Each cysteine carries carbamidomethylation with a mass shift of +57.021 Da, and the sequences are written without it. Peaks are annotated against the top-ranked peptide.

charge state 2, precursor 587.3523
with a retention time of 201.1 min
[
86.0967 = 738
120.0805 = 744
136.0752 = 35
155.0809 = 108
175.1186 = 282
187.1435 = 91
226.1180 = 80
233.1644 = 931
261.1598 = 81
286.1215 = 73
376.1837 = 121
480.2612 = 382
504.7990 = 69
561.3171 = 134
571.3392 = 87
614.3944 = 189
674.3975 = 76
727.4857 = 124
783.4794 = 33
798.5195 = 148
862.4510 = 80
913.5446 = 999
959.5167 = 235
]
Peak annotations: imm(L/I) 86.10, imm(F) 120.08, y_1 175.12, a_2 233.16, b_2 261.16, b_3 376.18, y_5 614.39, y_6 727.49, y_7 798.52, y_8 913.54
Suggested sequence: FIDALQLVVR
Confidence: 99%
Modified residues: none
Error: -1.4 ppm
Matched intensity: 75%
Bonds covered: 5 of 9
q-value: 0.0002
Organism: Pseudomonas putida
Residues the ladder does not order: F1-I2, Q6-V9

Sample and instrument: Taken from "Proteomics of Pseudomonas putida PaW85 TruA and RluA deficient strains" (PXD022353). organism=Pseudomonas putida KT2440. Conditions of this sample: strain: PaW85 (KT2440 isogenic); material: whole cells; genotype: truA deletion; medium: M9 glucose + casamino acids; time: mid-log phase. Protease: trypsin. Note that the instrument was LTQ Orbitrap XL.